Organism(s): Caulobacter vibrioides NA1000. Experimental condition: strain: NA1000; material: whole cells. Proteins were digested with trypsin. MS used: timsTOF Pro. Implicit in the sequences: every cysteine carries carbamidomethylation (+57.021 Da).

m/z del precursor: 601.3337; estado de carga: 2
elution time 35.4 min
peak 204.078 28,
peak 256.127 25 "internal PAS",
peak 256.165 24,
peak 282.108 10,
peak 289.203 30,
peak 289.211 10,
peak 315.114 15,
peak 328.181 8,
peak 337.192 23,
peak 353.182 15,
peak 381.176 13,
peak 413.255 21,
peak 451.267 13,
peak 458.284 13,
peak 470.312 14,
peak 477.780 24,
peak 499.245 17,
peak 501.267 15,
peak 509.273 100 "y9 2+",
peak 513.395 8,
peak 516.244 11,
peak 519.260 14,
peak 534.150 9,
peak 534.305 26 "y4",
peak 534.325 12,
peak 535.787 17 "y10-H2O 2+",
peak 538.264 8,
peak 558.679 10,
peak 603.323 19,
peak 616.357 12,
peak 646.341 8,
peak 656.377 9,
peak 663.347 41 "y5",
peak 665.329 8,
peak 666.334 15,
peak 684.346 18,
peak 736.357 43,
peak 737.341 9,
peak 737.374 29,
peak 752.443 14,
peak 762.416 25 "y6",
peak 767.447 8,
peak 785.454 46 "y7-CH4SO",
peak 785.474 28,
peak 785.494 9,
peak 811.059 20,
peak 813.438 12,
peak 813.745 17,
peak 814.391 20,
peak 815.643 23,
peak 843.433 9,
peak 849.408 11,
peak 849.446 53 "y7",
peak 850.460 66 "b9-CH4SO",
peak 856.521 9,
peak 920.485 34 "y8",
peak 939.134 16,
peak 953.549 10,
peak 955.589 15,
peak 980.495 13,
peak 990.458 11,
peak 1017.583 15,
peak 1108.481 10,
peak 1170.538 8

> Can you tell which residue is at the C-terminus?
The residue is arginine (R).

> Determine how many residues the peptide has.
Its length is 11 residues.

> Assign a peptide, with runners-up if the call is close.
LAPASVEM[Oxidation]VLR - very high, 99%

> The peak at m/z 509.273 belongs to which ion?
Peak m/z 509.273 -> y9 2+: the last 9 residues (PASVEMVLR), charge 2+.

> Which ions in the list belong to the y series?
y4, y5, y6, y7, y8 and y9.

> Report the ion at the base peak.
Peak m/z 509.273 -> y9 2+: the last 9 residues (PASVEMVLR), charge 2+.

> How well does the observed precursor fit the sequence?
m/z (calc) = 601.3341; error = -0.7 ppm.